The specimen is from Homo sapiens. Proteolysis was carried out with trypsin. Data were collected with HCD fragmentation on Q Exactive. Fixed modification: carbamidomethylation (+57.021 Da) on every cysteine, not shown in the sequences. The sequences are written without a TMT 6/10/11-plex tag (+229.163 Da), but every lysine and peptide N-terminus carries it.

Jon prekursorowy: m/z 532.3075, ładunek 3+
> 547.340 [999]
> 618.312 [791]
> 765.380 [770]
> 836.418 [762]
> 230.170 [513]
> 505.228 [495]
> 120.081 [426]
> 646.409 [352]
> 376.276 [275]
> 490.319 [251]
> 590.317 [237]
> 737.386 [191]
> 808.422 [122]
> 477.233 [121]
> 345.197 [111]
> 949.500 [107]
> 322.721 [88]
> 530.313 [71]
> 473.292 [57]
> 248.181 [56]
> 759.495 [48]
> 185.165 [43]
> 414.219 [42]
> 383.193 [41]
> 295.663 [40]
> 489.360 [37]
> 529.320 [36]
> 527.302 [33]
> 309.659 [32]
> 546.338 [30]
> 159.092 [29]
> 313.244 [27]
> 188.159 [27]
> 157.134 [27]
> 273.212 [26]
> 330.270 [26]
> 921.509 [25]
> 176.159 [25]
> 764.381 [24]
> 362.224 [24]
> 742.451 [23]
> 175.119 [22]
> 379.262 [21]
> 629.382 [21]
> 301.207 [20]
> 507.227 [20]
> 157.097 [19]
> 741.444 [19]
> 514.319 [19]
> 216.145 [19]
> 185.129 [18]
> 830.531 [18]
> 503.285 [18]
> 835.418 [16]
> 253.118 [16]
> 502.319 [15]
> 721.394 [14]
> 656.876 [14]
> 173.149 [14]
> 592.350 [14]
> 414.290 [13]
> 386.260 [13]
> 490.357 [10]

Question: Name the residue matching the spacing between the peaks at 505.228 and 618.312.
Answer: The separation is 113.084, consistent with leucine or isoleucine (L/I) at residue mass 113.084.

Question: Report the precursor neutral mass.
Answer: Take the m/z, subtract 1.00728, multiply what remains by 3, and you get 1593.901 Da.

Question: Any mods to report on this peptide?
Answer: None.

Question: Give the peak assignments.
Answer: y1+ +K 376.276; y2+ +N 490.319; y3+ +G 547.340; y4+ +V 646.409; y5+ +I 759.495; y6+ +A 830.531; b1+ +D 345.197; b2+ +C 505.228; b3+ +L 618.312; b4+ +F 765.380; b5+ +A 836.418; b6+ +I 949.500; y2-NH3+ 473.292; y3-NH3+ 530.313; y4-NH3+ 629.382; a2+ 477.233; a3+ 590.317; a4+ 737.386; a5+ 808.422; a6+ 921.509; internal-VG 157.097; internal-AI-CO 157.134; internal-AI 185.129; immonium F 120.081; cleaved tag 230.170

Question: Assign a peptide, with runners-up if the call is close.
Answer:
- DCLFAIVGNK	0.99

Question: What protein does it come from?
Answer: Ras-related protein Rab-20 (RAB20, Q9NX57), residues 105 to 114.

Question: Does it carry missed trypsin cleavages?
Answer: Missed sites: 0.

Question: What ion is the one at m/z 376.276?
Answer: Peak m/z 376.276 -> y1+: the last residue (K), charge 1+.

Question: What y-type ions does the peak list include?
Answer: y1, y2, y3, y4, y5 and y6.